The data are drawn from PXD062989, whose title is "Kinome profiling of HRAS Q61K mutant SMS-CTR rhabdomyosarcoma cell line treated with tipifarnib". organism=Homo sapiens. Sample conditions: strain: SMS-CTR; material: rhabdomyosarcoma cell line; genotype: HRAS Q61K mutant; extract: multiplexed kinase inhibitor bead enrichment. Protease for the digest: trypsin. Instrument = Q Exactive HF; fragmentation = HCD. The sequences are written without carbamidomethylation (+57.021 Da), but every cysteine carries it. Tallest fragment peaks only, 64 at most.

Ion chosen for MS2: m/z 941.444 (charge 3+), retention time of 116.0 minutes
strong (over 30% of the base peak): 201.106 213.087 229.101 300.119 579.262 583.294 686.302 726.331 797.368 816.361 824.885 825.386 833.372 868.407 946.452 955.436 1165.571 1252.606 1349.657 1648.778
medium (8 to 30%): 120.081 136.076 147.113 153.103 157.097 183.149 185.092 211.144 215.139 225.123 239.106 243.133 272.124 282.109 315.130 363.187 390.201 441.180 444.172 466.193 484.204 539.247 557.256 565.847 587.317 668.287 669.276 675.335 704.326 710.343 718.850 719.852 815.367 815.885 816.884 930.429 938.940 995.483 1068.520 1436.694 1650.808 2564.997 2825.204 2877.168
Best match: ELENAEFIPMPDSPSPLSAAFSESEK - 99%
Mods: none
Monoisotopic mass: 2821.3004 Da
Explained intensity: 87%
Backbone bonds with an ion: 18 of 25
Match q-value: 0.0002
Organism: Homo sapiens
Neutral mass: 2821.310 Da
Order taken from the database: E1-L2, E3-A5, P9-M10, P11-D12, S22-E23, S24-E25
Ion assignments: 120.081 (Imm-F) | 147.113 (y1) | 157.097 (internal SP-CO) | 183.149 (internal IP-CO) | 185.092 (internal SP) | 201.106 (internal PM-CO) | 211.144 (internal IP) | 213.087 (internal PD) | 215.139 (a2) | 225.123 (b2-H2O) | 229.101 (internal PM) | 243.133 (b2) | 272.124 (internal SPS) | 282.109 (internal PDS-H2O) | 300.119 (internal PDS) | 315.130 (internal ENA) | 363.187 (y3) | 390.201 (internal EFI) | 441.180 (internal PMPD) | 444.172 (internal ENAE) | 484.204 (internal PDSPS) | 539.247 (b5-H2O) | 557.256 (b5) | 579.262 (y5) | 583.294 (y11²⁺) | 587.317 (internal PLSAAF) | 668.287 (b6-H2O) | 669.276 (b6-NH3) | 675.335 (y13²⁺) | 686.302 (b6) | 710.343 (y14-NH3²⁺) | 718.850 (y14²⁺) | 726.331 (y6) | 797.368 (y7) | 815.367 (b7-H2O) | 815.885 (y16-H2O²⁺) | 824.885 (y16²⁺) | 825.386 (y16²⁺ 13C) | 833.372 (b7) | 868.407 (y8) | 930.429 (y18-NH3²⁺) | 938.940 (y18²⁺) | 946.452 (b8) | 955.436 (y9) | 995.483 (y19²⁺) | 1068.520 (y10) | 1165.571 (y11) | 1252.606 (y12) | 1349.657 (y13) | 1436.694 (y14) | 1648.778 (y16)